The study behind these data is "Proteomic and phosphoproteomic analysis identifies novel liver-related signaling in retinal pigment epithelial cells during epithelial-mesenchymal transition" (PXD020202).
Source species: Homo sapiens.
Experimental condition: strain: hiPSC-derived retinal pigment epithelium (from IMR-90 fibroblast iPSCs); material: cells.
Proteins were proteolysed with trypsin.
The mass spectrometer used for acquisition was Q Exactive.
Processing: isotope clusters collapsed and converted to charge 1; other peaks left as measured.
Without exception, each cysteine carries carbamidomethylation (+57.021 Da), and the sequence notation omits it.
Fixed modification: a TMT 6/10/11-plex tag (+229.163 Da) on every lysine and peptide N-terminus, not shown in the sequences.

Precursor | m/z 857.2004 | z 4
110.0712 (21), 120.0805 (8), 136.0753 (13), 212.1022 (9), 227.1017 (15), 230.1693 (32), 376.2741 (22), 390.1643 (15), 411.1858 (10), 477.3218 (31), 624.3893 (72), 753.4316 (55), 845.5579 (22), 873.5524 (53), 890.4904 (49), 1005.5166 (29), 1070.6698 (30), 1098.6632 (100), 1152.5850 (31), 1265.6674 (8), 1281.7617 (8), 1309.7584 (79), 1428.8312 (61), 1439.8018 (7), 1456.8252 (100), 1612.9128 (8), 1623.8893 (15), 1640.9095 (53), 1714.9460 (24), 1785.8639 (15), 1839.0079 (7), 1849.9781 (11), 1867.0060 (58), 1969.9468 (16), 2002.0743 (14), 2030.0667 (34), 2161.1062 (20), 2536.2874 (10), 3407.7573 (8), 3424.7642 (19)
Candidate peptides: {"ASQKPQPNFPSPEYMIFDHEFTK": "very high, 99%"}
Molecular formula: C150[13C]12H240N33[15N]3O43S
Precursor mass error: -0.3 ppm
Share of listed intensity explained: 96%
Observed mass: 3424.772 Da
Order taken from the database: A1-K4, P5-Q6, P7-N8, P10-S11, P12-E13
Fragment matches:
imm H 110.0712
imm F 120.0805
imm Y 136.0753
internal PN 212.1022
internal PE 227.1017
tag ion 230.1693
y1 376.2741
internal PEY 390.1643
internal PSPE 411.1858
y2 477.3218
y3 624.3893
y4 753.4316
a4 845.5579
b4 873.5524
y5 890.4904
y6 1005.5166
a6 1070.6698
b6 1098.6632
y7 1152.5850
y8 1265.6674
a8 1281.7617
b8 1309.7584
a9 1428.8312
b9-NH3 1439.8018
b9 1456.8252
a11 1612.9128
b11-NH3 1623.8893
b11 1640.9095
y12 1785.8639
a13 1839.0079
b13-NH3 1849.9781
b13 1867.0060
y14 1969.9468
a14 2002.0743
b14 2030.0667
b15 2161.1062
b18 2536.2874